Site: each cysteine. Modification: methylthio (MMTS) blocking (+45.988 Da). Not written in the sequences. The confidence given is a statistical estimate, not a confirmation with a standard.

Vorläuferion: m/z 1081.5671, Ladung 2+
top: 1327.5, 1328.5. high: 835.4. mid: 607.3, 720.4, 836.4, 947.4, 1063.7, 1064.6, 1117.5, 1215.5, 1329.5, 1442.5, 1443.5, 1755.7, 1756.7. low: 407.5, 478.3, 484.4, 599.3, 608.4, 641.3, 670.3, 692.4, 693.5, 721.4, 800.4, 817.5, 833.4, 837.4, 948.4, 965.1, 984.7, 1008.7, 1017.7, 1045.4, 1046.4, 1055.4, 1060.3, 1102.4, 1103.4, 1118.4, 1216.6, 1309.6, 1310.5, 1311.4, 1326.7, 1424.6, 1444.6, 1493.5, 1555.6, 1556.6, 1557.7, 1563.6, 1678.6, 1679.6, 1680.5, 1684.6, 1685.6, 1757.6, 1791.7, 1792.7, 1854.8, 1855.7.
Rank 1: GHLVAELDPLGINYADLHSK
ID confidence: almost certain
Mods: none
Elemental formula: C97H152N26O30
Calculated mass: 2161.1168 Da
Bonds covered: 15 of 19
Organism: Bemisia tabaci
Ion assignments: y12 = 1327.5, y12 isotope = 1328.5, b8 = 835.4, y13 = 1442.5, b7 = 720.4, b8 isotope = 836.4, y13 isotope = 1443.5, y8 = 947.4, b6 = 607.3, b12 = 1215.5, y10 = 1117.5, y16 isotope = 1756.7, y16 = 1755.7, b10 = 1045.4, y14 isotope = 1556.6, b7 isotope = 721.4, y14 = 1555.6, y18++ = 984.7, b12 isotope = 1216.6, y12-H2O = 1309.6, y10 isotope = 1118.4, y15 = 1684.6, y9 = 1060.3, b17 = 1791.7, y8 isotope = 948.4, b5 = 478.3, b10 isotope = 1046.4, b16 = 1678.6, y15 isotope = 1685.6, b6 isotope = 608.4, b11 = 1102.4, b16 isotope = 1679.6, b8-H2O = 817.5, y7 = 833.4, y17 = 1854.8, y17 isotope = 1855.7, b17 isotope = 1792.7, a7 = 692.4, b15 = 1563.6, y6 = 670.3, b11 isotope = 1103.4, y13-H2O = 1424.6

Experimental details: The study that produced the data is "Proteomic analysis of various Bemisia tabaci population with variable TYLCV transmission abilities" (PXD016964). In terms of species, the sample is from Bemisia tabaci. Conditions of this sample: material: whole adult insects; medium: cotton seedlings. Proteins were subjected to digestion with trypsin. The mass spectrometer was LTQ Orbitrap Velos. Low-resolution MS/MS; allow 0.5 m/z on fragment masses.